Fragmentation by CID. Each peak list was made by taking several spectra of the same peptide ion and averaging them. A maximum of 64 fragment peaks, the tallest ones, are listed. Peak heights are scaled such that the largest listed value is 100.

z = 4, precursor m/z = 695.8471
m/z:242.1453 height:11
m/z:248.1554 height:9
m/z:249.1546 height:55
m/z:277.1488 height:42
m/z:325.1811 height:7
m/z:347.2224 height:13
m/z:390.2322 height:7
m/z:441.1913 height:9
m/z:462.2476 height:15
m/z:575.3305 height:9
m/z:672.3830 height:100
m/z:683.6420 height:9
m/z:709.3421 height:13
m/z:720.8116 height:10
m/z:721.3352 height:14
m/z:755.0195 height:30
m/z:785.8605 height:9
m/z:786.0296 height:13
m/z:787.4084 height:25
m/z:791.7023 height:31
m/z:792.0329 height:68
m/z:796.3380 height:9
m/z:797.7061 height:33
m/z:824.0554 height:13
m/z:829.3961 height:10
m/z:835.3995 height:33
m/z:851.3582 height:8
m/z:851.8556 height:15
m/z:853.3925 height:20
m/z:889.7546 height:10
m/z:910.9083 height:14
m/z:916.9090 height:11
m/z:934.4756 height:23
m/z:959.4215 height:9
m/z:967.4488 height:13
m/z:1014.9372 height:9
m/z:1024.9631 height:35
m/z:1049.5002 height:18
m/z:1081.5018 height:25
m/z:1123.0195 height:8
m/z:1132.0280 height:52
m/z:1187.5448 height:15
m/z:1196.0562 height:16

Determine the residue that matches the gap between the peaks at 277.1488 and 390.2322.
Delta = 113.0834; match: leucine or isoleucine (L/I) (residue mass 113.0841).

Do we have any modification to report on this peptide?
No, none to report.

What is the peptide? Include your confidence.
LYIQTIDLDHEDKFDFDPLDVTK (near certain)

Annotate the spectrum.
672.3830 y6
249.1546 a2
1132.0280 y19++
277.1488 b2
1024.9631 y17++
835.3995 y21+++
797.7061 y20+++
755.0195 y19+++
1081.5018 y18++
787.4084 y7
934.4756 y8
853.3925 y14++
1049.5002 y9
1196.0562 y20++
462.2476 y4
1187.5448 y20-NH3++
721.3352 y18+++
910.9083 y15++
967.4488 y16++
347.2224 y3
242.1453 IQ internal
889.7546 y22+++
248.1554 y2
575.3305 y5
441.1913 DPLD internal
683.6420 y17+++
1123.0195 y19-H2O++
390.2322 b3

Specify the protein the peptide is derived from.
Catalase isozyme 1 (CAT1, P18122), residues 269 to 291.